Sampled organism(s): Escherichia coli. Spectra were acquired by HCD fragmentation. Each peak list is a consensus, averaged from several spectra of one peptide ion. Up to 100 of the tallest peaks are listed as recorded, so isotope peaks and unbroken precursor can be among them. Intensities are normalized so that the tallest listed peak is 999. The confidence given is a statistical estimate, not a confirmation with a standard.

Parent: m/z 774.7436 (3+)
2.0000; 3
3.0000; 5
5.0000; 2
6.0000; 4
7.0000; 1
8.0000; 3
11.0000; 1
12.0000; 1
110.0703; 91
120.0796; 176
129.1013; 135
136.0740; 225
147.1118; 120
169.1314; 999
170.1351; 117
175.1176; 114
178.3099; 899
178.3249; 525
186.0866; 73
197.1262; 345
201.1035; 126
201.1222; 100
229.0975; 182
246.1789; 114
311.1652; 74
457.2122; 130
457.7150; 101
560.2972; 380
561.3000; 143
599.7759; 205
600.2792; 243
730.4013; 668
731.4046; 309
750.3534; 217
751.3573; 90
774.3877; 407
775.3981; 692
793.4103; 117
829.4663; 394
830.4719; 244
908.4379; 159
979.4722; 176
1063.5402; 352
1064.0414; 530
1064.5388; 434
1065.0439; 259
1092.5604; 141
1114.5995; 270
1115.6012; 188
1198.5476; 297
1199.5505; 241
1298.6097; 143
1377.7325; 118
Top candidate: PVPMVVGHEYVGEVVGIGQEVK, probable, 90%
Modified residues: none
Monoisotopic mass: 2321.2090 Da
Matched intensity: 55%
Bond coverage: 7 of 21
Source protein: L-threonine 3-dehydrogenase (tdh, P07913)
Organism: Escherichia coli
Fragment assignments:
147.11: y1
246.18: y2
560.30: y5
730.40: y7
829.47: y8
1114.60: y11
1063.54: y20^2
197.13: b2
129.10: y1-18
169.13: a2
186.09: int. GQ
201.10: int. PM-28
229.10: int. PM
110.07: imm(H)
136.07: imm(Y)
170.14: a2 13C
561.30: y5 13C
731.40: y7 13C
830.47: y8 13C
1064.04: y20^2 13C
1064.54: y20^2 13C2
1065.04: y20^2 13C3
1115.60: y11 13C